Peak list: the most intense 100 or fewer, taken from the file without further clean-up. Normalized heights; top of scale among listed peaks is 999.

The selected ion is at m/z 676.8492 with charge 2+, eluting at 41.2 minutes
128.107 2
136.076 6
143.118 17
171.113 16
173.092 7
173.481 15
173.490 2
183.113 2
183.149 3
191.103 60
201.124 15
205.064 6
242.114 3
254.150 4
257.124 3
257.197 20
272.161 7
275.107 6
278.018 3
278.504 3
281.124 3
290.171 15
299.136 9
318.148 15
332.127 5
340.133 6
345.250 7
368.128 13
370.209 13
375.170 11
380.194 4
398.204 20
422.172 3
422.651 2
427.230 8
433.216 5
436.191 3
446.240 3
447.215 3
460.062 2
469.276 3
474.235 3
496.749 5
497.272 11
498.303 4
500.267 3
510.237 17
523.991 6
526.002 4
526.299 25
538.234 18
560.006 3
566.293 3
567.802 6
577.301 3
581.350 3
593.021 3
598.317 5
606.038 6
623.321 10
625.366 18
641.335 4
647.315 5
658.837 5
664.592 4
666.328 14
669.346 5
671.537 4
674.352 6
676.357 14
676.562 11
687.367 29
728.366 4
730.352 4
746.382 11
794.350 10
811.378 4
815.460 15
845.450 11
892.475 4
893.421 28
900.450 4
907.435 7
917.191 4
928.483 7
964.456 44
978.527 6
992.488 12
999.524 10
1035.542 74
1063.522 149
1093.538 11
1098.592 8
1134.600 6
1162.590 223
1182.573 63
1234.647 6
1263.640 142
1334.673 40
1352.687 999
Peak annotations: y2 191.10, y3 290.17, y8 687.37, y9 815.46, y10 978.53, y11 1035.54, y12 1182.57, y13²⁺ 641.34, b2 171.11, b3 318.15, b4 375.17, b5 538.23, b6 666.33, b9 907.44, b10 964.46, b11 1063.52, b12 1162.59, b13 1263.64, y2-H2O 173.09, y3-H2O 272.16, b3-CH4SO 254.15, b5-CH4SO 474.24, b11-CH4SO 999.52, b12-CH4SO 1098.59, b13-H2O²⁺ 623.32, a2 143.12, a5 510.24, a12 1134.60, precursor 1352.69, int(VT-H2O) 183.11, int(VT) 201.12, int(M[+15.9949]G) 205.06, int(PGS) 242.11, int(PGSG) 299.14, int(M[+15.9949]GY) 368.13, int(KPGS) 370.21, int(PGSGV) 398.20, int(GYKP) 446.24, int(PGSGVV) 497.27, immonium Y 136.08
Suggested sequence: AVM[+15.9949]GYKPGSGVVTA
Certainty: firm
Mods: oxidation on M3
Elemental formula: C59H97N15O19S
Precursor mass error: +2.4 ppm
Explained intensity: 83%
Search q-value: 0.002
Organism: Homo sapiens
Precursor neutral mass: 1351.684 Da
Order taken from the database: P7-S9

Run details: The sample analysed here came from Homo sapiens. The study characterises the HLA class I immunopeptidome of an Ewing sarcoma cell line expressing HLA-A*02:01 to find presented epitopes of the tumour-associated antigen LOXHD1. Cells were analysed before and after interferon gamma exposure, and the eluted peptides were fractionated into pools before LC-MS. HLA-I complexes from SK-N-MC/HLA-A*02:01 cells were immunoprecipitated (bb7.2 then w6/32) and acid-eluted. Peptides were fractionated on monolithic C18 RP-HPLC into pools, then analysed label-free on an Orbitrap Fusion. Sample details: run type: fraction series; strain: SK-N-MC expressing HLA-A*02:01; material: cells; health: Ewing sarcoma; treatment: untreated; extract: HLA class I peptides (bb7.2 immunoprecipitation); fraction: 6. Data were acquired on peptides that had not been treated with a protease. Instrument = Orbitrap Fusion.